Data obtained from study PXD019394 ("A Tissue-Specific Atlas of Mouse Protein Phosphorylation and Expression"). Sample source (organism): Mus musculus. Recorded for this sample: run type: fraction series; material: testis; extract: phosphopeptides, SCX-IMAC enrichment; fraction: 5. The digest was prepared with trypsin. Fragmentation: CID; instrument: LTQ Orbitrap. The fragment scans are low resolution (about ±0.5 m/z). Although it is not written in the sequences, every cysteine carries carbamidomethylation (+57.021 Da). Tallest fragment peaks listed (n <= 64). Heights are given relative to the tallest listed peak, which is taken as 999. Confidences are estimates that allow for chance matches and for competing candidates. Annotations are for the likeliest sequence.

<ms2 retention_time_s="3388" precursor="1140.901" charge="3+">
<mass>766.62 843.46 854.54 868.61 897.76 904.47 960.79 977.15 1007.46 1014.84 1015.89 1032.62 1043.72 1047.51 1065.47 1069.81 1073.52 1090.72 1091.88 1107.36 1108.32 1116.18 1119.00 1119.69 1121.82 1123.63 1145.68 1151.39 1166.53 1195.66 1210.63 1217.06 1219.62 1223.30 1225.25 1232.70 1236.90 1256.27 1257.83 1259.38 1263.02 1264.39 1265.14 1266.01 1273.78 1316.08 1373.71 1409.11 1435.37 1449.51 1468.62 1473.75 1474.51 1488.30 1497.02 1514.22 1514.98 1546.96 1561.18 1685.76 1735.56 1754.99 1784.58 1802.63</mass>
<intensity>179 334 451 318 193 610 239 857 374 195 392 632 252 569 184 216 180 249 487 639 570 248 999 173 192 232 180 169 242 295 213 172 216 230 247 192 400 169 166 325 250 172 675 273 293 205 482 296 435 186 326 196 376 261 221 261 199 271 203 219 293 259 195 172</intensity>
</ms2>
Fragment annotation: y15^2 (843.46); b16^2 (868.61); y8 (904.47); y18^2 (977.15); b9 (1032.62); b10-98 (1047.51); b21-18^2 (1119.00); b10 (1145.68); y10 (1166.53); y11 (1223.30); b23^2 (1259.38); y25^2 (1373.71); y26^2 (1409.11); b13 (1468.62); y13 (1473.75); b27-18^2 (1488.30); b27^2 (1497.02); y28^2 (1514.22); b28^2 (1546.96); y15 (1685.76)
Top hit: LLS(+79.97)PIASNRLPPEPGLPDSYGFDYPTDVGPR (fairly confident)
Mods: phosphorylation on S3 | Chemical formula: C152H231N38O50P | Intensity explained: 39% | Backbone bonds with an ion: 13 of 30 | Order not shown by the fragments: L1-S3, P4-I5, S7-R9, P11-E13, P14-L16, P17-D18, S19-Y20, F22-D23, Y24-D27, G29-R31